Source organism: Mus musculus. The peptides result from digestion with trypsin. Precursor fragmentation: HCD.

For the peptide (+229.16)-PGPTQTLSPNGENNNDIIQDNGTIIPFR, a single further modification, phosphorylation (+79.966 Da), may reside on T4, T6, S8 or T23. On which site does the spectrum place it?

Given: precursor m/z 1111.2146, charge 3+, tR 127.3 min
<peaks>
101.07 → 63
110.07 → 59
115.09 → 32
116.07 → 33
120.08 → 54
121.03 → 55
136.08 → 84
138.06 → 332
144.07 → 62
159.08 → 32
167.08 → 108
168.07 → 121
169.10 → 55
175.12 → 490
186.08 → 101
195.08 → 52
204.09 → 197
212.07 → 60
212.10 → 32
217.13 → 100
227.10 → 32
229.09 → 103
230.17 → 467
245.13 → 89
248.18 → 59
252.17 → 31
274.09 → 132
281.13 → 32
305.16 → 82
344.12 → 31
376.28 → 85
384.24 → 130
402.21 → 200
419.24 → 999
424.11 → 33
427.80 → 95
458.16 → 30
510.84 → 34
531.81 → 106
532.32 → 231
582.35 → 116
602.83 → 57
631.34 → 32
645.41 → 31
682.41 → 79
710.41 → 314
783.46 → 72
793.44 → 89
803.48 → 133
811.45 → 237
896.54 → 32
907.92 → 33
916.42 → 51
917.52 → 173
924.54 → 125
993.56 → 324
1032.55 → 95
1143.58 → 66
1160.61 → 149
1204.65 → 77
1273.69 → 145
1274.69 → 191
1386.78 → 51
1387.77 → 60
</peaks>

The ion evidence from b6 at 811.45 and b7 at 924.54 matches a modified S8 and not a modification on T6. Take b5 at 710.41, b6 at 811.45 and b7 at 924.54: this evidence fits S8 and not T4. For y8 at 917.52, y10 at 1160.61 and y11 at 1273.69, S8 gives a match and placement on T23 gives none. The modification is located at S8, i.e. (+229.16)-PGPTQTLS(+79.97)PNGENNNDIIQDNGTIIPFR.

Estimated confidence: very high, 99%
Peak annotations: 175.12 y1 | 419.24 y3 | 532.32 y4 | 645.41 y5 | 803.48 y7 | 917.52 y8 | 1032.55 y9 | 1160.61 y10 | 1273.69 y11 | 1386.78 y12 | 384.24 b2 | 582.35 b4 | 710.41 b5 | 811.45 b6 | 924.54 b7 | 305.16 y2-NH3 | 402.21 y3-NH3 | 1143.58 y10-NH3 | 793.44 b6-H2O | 993.56 b8-H3PO4 | 1204.65 b10-H3PO4 | 682.41 a5 | 783.46 a6 | 896.54 a7 | 159.08 int(GT) | 212.10 int(PN) | 217.13 int(PF-CO) | 229.09 int(NN) | 245.13 int(PF) | 344.12 int(NND) | 458.16 int(NNND) | 101.07 Q immonium | 120.08 F immonium | 230.17 tag ion | 1274.69 y11 M+1 | 1387.77 y12 M+1